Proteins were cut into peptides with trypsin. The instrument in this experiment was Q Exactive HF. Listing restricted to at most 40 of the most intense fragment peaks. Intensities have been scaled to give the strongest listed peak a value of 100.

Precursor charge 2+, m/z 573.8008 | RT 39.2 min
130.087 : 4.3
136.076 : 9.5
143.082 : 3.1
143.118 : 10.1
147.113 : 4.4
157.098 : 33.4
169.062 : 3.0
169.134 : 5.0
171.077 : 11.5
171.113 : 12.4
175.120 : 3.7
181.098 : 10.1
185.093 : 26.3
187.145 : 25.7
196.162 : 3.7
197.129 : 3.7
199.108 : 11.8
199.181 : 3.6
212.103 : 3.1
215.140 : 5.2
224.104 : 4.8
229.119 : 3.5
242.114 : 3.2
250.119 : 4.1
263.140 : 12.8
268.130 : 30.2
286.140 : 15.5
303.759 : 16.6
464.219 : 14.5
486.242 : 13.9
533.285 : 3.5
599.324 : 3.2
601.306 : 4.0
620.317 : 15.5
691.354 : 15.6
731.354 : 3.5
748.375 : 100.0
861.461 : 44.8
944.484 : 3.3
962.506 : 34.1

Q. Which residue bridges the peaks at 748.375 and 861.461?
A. Gap of 113.086 observed, consistent with residue mass 113.084 for leucine or isoleucine (L/I).

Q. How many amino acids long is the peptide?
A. It contains 11 residues.

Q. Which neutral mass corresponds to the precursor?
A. 1145.587 Da, the result of (m/z minus 1.00728) times 2.

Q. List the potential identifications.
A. SPTLGASNRPF
Probability correct: 99%
Competing matches: -

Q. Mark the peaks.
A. [(143.118, "internal-LG-CO"), (157.098, "a(2)"), (171.113, "internal-LG"), (181.098, "internal-PT-H2O"), (185.093, "b(2)"), (187.145, "internal-TL-CO"), (197.129, "internal-TL-H2O"), (199.108, "internal-PT"), (215.140, "internal-TL"), (263.140, "y(2)"), (268.130, "b(3)-H2O"), (286.140, "b(3)"), (533.285, "y(4)"), (620.317, "y(5)"), (691.354, "y(6)"), (731.354, "y(7)-NH3"), (748.375, "y(7)"), (861.461, "y(8)"), (962.506, "y(9)")]

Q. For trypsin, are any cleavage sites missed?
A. None.

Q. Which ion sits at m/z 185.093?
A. The peak at m/z 185.093 is the ion b(2), which here means the first 2 residues (SP), charge 1+.

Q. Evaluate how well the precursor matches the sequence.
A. Theoretical m/z 573.7987; mass error +3.6 ppm.